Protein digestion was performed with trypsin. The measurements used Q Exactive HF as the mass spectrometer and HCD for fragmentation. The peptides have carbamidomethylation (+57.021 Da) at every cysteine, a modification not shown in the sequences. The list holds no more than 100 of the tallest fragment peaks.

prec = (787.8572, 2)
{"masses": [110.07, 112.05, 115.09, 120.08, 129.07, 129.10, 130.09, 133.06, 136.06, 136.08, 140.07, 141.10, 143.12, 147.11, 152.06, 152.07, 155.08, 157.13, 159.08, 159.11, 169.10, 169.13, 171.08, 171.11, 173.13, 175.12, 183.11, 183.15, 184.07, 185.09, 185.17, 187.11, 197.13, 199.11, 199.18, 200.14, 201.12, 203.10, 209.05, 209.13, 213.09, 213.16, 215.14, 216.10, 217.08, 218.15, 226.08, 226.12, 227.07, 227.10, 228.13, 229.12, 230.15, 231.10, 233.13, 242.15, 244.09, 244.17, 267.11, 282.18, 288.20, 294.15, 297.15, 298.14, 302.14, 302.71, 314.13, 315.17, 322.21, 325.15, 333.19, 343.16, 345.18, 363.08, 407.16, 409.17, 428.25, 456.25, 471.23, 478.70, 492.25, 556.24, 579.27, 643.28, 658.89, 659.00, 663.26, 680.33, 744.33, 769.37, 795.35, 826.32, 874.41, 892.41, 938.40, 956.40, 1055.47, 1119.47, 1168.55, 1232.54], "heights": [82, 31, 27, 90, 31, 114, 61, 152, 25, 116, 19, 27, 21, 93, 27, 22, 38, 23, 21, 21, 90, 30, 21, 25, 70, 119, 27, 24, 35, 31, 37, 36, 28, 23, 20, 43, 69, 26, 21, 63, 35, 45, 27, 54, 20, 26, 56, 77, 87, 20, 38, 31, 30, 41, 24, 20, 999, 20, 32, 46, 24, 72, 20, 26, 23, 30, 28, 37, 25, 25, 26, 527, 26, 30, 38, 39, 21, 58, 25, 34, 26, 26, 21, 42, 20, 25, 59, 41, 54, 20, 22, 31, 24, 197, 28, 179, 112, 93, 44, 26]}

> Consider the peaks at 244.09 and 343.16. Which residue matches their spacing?
gap=99.07; residue=valine (V); residue mass=99.07

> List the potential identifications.
DQVIYPDTSFDM(ox)K (almost certain)

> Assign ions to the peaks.
147.11	y1
294.15	y2
409.17	y3
556.24	y4
643.28	y5
744.33	y6
956.40	y8
478.70	y8²⁺
1119.47	y9
244.09	b2
343.16	b3
129.10	y1-H2O
130.09	y1-NH3
230.15	y2-CH4SO
345.18	y3-CH4SO
492.25	y4-CH4SO
680.33	y6-CH4SO
795.35	y7-CH4SO
892.41	y8-CH4SO
938.40	y8-H2O
1055.47	y9-CH4SO
1168.55	y10-CH4SO
226.08	b2-H2O
227.07	b2-NH3
325.15	b3-H2O
216.10	a2
315.17	a3
185.09	int. PD-CO
185.17	int. VI-CO
200.14	int. QV-CO
213.09	int. PD
213.16	int. VI
217.08	int. DT
228.13	int. QV
314.13	int. PDT
120.08	immonium F
136.08	immonium Y